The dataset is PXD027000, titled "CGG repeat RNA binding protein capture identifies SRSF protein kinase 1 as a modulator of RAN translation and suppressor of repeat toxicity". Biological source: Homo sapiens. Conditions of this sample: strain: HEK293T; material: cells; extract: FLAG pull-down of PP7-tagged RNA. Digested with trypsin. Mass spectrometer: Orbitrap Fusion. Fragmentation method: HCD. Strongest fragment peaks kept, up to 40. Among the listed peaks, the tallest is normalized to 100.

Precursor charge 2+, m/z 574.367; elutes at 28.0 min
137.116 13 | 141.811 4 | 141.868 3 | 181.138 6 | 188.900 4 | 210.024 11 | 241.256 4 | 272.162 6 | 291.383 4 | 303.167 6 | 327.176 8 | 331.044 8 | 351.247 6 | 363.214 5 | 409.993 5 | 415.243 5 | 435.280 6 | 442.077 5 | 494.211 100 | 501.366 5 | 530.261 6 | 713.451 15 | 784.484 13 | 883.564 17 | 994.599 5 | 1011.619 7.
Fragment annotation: 351.247 y3 +PVK[+8.0142] | 713.451 y6 +PEK[+8.0142] | 784.484 y7 +A | 883.564 y8 +V | 1011.619 y9 +Q | 435.280 b4 | 137.116 y1-18 | 994.599 y9-17 | 363.214 internal-PEK[+8.0142]
Putative IDs:
- K[+8.0142]QVAPEK[+8.0142]PVK[+8.0142] (0.99)
Monoisotopic mass: 1146.7187 Da
Matched intensity: 32%
Bond coverage: 5 of 9
Protein match: Activated RNA polymerase II transcriptional coactivator p15 (SUB1, P53999)
Residues: 29-38
Protein's organism: Homo sapiens
Observed mass: 1146.719 Da